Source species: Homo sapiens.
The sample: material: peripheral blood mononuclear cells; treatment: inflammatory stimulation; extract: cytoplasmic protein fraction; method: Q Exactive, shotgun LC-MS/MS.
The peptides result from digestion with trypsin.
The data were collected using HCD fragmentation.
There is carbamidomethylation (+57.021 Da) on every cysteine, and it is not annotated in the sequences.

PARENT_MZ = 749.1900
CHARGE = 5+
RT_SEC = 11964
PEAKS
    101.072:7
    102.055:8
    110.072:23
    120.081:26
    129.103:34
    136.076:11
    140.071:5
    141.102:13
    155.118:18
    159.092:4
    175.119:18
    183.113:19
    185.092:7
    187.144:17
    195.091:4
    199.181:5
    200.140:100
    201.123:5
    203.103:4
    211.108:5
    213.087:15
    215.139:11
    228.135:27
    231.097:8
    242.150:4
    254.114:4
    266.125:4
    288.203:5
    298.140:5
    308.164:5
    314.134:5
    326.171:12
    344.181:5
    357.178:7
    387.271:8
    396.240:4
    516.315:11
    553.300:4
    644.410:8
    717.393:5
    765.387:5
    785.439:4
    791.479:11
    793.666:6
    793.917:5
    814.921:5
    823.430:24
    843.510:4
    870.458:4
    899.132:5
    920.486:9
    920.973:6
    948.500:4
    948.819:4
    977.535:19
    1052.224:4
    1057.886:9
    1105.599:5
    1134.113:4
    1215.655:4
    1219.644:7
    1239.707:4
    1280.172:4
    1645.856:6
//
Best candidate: NIETIINTFHQ[+0.9840]YSVKLGHPDTLNQGEFKELVR - 70%; NIETIIN[+0.9840]TFHQYSVKLGHPDTLNQGEFKELVR - 25%
Same sequence; the site is what is uncertain.
Source protein: Protein S100-A9 (S100A9, P06702) | Residues: 11-42
Assigned peaks (top candidate):
175.119 y1
387.271 y3
516.315 y4
644.410 y5
791.479 y6
396.240 y6++
977.535 y8
1105.599 y9
553.300 y9++
1219.644 y10
717.393 y12++
1645.856 y14
823.430 y14++
920.486 y16++
1134.113 y20++
1215.655 y21++
1280.172 y22++
948.500 y24+++
1057.886 y27+++
228.135 b2
357.178 b3
814.921 y14-NH3++
211.108 b2-NH3
200.140 a2
185.092 internal PD-CO
187.144 internal TI-CO
203.103 internal ET-CO
213.087 internal PD
215.139 internal TI
231.097 internal ET
314.134 internal PDT
326.171 internal IET-H2O
344.181 internal IET
101.072 immonium Q
102.055 immonium E
110.072 immonium H
120.081 immonium F
136.076 immonium Y